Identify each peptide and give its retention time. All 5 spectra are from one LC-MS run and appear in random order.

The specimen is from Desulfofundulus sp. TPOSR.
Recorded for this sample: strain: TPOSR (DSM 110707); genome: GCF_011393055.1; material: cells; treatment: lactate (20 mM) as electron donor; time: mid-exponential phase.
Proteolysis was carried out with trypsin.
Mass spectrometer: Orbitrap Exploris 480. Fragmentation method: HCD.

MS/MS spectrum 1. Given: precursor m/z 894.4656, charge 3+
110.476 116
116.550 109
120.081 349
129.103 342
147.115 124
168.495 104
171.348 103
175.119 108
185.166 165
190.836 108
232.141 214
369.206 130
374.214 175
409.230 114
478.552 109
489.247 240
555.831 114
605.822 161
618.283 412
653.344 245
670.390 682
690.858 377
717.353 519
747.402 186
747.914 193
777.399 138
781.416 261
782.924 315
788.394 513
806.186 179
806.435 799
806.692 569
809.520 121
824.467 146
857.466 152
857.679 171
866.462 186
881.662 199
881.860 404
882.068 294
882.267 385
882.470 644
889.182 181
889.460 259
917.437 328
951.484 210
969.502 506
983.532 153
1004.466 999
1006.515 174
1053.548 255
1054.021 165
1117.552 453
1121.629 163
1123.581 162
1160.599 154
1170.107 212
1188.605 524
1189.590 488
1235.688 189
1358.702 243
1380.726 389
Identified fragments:
175.119 → y1
232.141 → y2
374.214 → y4
489.247 → y5
618.283 → y6
717.353 → y7
788.394 → y8
917.437 → y9
1004.466 → y10
1117.552 → y11
1188.605 → y12
1358.702 → y14
1006.515 → y21++
670.390 → b6
882.470 → b8
969.502 → b9
1123.581 → b11
1380.726 → b14
690.858 → b14++
747.402 → b15++
782.924 → b16++
951.484 → b9-H2O
653.344 → b13-H2O++
Possible identities:
  RILSAEPDSPGSLGIAISEAVEDAAGR (near certain, 99%)
tR = 46.6 min

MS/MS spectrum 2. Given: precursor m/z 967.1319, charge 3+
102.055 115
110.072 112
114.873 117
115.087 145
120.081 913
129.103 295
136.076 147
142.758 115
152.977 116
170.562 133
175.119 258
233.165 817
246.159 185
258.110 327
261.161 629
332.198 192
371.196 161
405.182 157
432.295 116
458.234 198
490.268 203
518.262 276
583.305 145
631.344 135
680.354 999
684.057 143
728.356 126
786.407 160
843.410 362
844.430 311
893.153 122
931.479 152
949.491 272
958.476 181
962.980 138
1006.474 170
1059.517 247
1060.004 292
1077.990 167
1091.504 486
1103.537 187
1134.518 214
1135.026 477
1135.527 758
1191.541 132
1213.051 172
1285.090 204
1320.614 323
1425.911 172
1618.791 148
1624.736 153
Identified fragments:
175.119 → y1
246.159 → y2
583.305 → y5
680.354 → y6
843.410 → y7
1006.474 → y8
1134.518 → y9
1091.504 → y18++
1135.026 → y19++
1191.541 → y20++
261.161 → b2
332.198 → b3
518.262 → b5
631.344 → b6
233.165 → a2
490.268 → a5
258.110 → int(AGE)
371.196 → int(LAGE)
102.055 → immonium E
110.072 → immonium H
120.081 → immonium F
136.076 → immonium Y
1135.527 → y19++ 13C
Possible identities:
  FLAGEISPNTFVNIM[+15.9949]DQYYPAHEAR (near certain, 99%)
tR = 38.2 min

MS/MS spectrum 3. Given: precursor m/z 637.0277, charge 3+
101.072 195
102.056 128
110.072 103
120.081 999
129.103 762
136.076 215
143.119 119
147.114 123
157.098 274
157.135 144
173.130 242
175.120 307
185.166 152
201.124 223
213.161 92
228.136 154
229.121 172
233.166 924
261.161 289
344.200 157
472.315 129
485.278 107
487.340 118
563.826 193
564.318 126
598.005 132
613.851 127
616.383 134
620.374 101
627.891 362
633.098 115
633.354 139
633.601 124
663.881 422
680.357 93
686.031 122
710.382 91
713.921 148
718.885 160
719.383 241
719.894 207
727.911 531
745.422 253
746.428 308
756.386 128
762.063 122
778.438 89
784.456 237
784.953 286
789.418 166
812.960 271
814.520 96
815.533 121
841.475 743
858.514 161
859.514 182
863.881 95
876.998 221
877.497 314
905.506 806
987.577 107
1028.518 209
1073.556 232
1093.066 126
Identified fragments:
175.120 → y1
563.826 → y10++
620.374 → y11++
663.881 → y12++
727.911 → y13++
784.456 → y14++
812.960 → y15++
841.475 → y16++
876.998 → y17++
905.506 → y18++
157.098 → b2
228.136 → b3
129.103 → a2
101.072 → immonium Q
102.056 → immonium E
784.953 → y14++ 13C
877.497 → y17++ 13C
Possible identities:
  VGAGGLQSLASQEVAPLRR (near certain, 99%)
tR = 28.0 min

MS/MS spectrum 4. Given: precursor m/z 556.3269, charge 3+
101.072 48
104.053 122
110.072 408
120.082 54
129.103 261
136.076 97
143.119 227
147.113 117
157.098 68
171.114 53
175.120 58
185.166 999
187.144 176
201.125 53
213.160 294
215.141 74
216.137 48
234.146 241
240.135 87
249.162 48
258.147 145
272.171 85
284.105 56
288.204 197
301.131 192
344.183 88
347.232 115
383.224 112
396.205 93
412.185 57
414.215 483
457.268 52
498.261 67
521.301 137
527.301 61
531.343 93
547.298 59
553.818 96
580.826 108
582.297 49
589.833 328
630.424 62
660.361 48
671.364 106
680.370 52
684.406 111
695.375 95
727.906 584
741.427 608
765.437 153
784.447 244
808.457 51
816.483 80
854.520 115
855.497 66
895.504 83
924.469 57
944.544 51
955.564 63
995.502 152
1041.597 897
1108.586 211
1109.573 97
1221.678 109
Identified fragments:
147.113 → y1
234.146 → y2
347.232 → y3
630.424 → y6
816.483 → y8
944.544 → y9
1041.597 → y10
521.301 → y10++
589.833 → y11++
671.364 → y12++
727.906 → y13++
784.447 → y14++
213.160 → b2
129.103 → y1-H2O
216.137 → y2-H2O
580.826 → y11-H2O++
185.166 → a2
143.119 → int(VA-CO)
171.114 → int(VA)
201.125 → int(LS)
301.131 → int(YH)
412.185 → int(PQAD)
414.215 → int(LYH)
527.301 → int(ILYH)
101.072 → immonium Q
110.072 → immonium H
136.076 → immonium Y
Possible identities:
  VILYHPQADVALLSK (near certain, 99%)
tR = 28.6 min

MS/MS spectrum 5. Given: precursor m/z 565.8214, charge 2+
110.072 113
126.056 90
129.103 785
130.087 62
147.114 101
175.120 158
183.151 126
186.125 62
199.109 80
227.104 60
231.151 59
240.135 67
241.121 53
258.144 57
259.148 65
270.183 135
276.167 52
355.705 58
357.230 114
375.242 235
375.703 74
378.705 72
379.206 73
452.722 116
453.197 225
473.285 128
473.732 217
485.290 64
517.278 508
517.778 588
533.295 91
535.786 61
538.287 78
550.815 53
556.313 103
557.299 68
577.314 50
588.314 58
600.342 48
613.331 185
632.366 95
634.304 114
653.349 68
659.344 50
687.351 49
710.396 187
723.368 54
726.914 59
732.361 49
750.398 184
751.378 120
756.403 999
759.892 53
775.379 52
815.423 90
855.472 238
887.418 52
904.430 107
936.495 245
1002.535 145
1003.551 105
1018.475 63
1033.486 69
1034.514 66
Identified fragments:
175.120 → y1
473.285 → y5
588.314 → y6
659.344 → y7
756.403 → y8
378.705 → y8++
855.472 → y9
1002.535 → y10
276.167 → b2
375.242 → b3
259.148 → b2-NH3
357.230 → b3-H2O
Possible identities:
  KFVPADGGLAR (near certain, 99%)
tR = 15.1 min